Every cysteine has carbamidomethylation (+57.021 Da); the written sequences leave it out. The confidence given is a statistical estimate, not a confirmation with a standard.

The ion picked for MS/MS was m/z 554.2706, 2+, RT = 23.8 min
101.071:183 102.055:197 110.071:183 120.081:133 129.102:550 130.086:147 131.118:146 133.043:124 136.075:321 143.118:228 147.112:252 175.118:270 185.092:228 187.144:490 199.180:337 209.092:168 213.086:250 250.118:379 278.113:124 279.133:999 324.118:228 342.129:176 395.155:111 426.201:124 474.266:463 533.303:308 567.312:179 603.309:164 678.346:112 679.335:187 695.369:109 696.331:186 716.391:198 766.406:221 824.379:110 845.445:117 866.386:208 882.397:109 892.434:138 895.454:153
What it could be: {"DPEAQGSYLK": "99%"}
Molecular formula: C48H74N12O18; Monoisotopic mass: 1106.5244 Da; Explained intensity: 37%; Bond coverage: 5 of 9; Precursor neutral mass: 1106.527 Da
Interpreted peaks:
101.071 183 Q immonium
102.055 197 E immonium
110.071 183 unknown
120.081 133 unknown
129.102 550 y1-H2O
130.086 147 y1-NH3
131.118 146 unknown
133.043 124 unknown
136.075 321 Y immonium
143.118 228 unknown
147.112 252 y1
175.118 270 unknown
185.092 228 a2
187.144 490 unknown
199.180 337 unknown
209.092 168 unknown
213.086 250 b2
250.118 379 unknown
278.113 124 unknown
279.133 999 unknown
324.118 228 b3-H2O
342.129 176 b3
395.155 111 b4-H2O
426.201 124 unknown
474.266 463 unknown
533.303 308 unknown
567.312 179 y5
603.309 164 unknown
678.346 112 y6-NH3
679.335 187 unknown
695.369 109 y6
696.331 186 unknown
716.391 198 unknown
766.406 221 y7
824.379 110 unknown
845.445 117 unknown
866.386 208 unknown
882.397 109 unknown
892.434 138 unknown
895.454 153 y8

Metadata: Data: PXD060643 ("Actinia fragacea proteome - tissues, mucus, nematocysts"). This sample is of Actinia fragacea origin. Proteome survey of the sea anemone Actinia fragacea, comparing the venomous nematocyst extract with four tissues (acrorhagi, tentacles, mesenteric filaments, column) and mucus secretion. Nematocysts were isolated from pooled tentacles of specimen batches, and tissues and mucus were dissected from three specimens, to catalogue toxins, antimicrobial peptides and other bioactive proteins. Experimental condition: material: nematocysts; extract: SDT buffer protein extract, trypsin digest. The proteins had been digested by trypsin. Instrument | Q Exactive HF.